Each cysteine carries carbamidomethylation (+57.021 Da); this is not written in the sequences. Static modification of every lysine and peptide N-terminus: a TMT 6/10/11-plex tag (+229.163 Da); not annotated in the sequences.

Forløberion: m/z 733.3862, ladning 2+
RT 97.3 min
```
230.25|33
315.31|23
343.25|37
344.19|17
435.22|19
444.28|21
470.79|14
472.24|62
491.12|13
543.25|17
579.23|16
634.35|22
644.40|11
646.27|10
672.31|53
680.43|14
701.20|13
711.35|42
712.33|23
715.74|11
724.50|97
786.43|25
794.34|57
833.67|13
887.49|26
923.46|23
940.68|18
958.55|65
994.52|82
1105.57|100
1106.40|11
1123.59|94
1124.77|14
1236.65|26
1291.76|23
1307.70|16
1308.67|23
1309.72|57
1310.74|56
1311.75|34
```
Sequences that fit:
1) IEAENTAFWR	99%
Elemental formula: C64[13C]4H101N16[15N]O19 | Intensity explained: 65% | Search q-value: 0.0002 | From protein: tRNA-uridine aminocarboxypropyltransferase 1 (PAPYR_2085, A0ABQ8UQR1) | Order not shown by the fragments: none
Explained peaks:
```
230.25|33 = unassigned
315.31|23 = a1
343.25|37 = b1
344.19|17 = unassigned
435.22|19 = unassigned
444.28|21 = a2
470.79|14 = unassigned
472.24|62 = b2
491.12|13 = unassigned
543.25|17 = b3
579.23|16 = y4
634.35|22 = unassigned
644.40|11 = a4
646.27|10 = unassigned
672.31|53 = b4
680.43|14 = y5
701.20|13 = unassigned
711.35|42 = unassigned
712.33|23 = unassigned
715.74|11 = unassigned
724.50|97 = prec-H2O(2+)
786.43|25 = b5
794.34|57 = y6
833.67|13 = unassigned
887.49|26 = b6
923.46|23 = y7
940.68|18 = unassigned
958.55|65 = b7
994.52|82 = y8
1105.57|100 = b8
1106.40|11 = b8 iso1
1123.59|94 = y9
1124.77|14 = y9 iso1
1236.65|26 = unassigned
1291.76|23 = b9
1307.70|16 = unassigned
1308.67|23 = unassigned
1309.72|57 = unassigned
1310.74|56 = unassigned
1311.75|34 = unassigned
```

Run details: Sample organism: Paratrimastix pyriformis. Experimental condition: material: cells; tmt channels: differential centrifugation subcellular fractions (LOPIT). The digesting enzyme was trypsin. MS/MS on Orbitrap Fusion, fragmentation by CID. Low-resolution MS/MS; allow 0.5 m/z on fragment masses.